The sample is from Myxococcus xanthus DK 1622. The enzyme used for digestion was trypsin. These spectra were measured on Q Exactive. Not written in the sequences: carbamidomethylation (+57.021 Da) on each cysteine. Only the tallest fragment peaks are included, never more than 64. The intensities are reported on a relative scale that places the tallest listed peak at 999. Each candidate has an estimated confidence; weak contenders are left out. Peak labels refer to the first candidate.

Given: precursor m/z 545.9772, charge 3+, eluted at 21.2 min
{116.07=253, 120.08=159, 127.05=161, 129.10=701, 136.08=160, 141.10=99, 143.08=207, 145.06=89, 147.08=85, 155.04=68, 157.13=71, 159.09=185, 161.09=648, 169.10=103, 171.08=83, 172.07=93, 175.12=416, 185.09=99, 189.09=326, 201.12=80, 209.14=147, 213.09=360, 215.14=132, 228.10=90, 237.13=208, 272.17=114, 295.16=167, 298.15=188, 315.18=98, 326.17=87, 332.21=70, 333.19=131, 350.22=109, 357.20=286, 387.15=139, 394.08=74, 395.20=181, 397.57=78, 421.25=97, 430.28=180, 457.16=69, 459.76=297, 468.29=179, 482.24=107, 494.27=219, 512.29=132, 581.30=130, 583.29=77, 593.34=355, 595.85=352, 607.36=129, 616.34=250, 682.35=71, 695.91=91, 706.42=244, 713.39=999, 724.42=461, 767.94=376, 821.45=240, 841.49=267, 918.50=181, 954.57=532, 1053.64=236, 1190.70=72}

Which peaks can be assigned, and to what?
127.05 = int SG-H2O; 141.10 = int PA-CO; 145.06 = int SG; 161.09 = a2; 169.10 = int PA; 171.08 = b2-H2O; 175.12 = y1; 189.09 = b2; 201.12 = int SI; 209.14 = int HV-CO; 228.10 = b3-H2O; 237.13 = int HV; 350.22 = int IHV; 357.20 = y6²⁺; 395.20 = int GSIH; 421.25 = y7²⁺; 512.29 = y14³⁺; 583.29 = b6; 595.85 = y10²⁺; 616.34 = y5; 682.35 = b7; 695.91 = y12²⁺; 713.39 = y6; 724.42 = y13²⁺; 767.94 = y14²⁺; 841.49 = y7; 954.57 = y8; 1053.64 = y9; 1190.70 = y10

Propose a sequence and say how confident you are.
TSGSIHVLKPAQLER (99%)